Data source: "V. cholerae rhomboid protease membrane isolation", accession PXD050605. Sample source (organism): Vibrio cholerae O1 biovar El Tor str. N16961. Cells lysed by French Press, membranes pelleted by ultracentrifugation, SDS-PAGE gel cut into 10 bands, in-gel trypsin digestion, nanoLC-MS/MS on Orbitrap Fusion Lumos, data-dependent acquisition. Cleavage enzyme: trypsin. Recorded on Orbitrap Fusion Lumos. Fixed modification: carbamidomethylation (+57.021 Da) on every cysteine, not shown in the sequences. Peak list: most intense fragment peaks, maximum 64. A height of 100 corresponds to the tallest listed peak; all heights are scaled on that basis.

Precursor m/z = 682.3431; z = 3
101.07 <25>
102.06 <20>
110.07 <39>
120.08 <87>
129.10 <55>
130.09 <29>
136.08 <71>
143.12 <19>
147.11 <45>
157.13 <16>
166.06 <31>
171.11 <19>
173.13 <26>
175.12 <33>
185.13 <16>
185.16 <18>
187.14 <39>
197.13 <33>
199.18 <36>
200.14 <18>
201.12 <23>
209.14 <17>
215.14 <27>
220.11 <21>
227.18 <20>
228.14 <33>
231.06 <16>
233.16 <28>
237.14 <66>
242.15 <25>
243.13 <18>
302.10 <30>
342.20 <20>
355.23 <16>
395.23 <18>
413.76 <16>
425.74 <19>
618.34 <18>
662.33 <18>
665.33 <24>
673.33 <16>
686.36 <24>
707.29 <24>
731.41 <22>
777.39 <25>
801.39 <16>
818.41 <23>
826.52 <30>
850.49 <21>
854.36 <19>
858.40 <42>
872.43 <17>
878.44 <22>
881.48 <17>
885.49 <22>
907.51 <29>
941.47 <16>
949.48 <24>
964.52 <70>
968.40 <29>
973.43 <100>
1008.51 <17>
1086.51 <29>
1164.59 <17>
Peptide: VHYCFFNLGGPAHEIGVK, high, 90%
Mods: only the fixed ones; Molecular formula: C95H137N25O24S; Bonds covered: 8 of 17; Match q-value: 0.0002; Organism: Vibrio cholerae; Precursor neutral mass: 2044.007 Da
Peaks accounted for: imm. E 102.06; imm. H 110.07; imm. F 120.08; y1-H2O+ 129.10; y1-NH3+ 130.09; imm. Y 136.08; y1+ 147.11; a2+ 209.14; internal LGG 228.14; b2+ 237.14; y8++ 425.74; b5+ 707.29; y8+ 850.49; b6+ 854.36; y9+ 907.51; y10+ 964.52; b7+ 968.40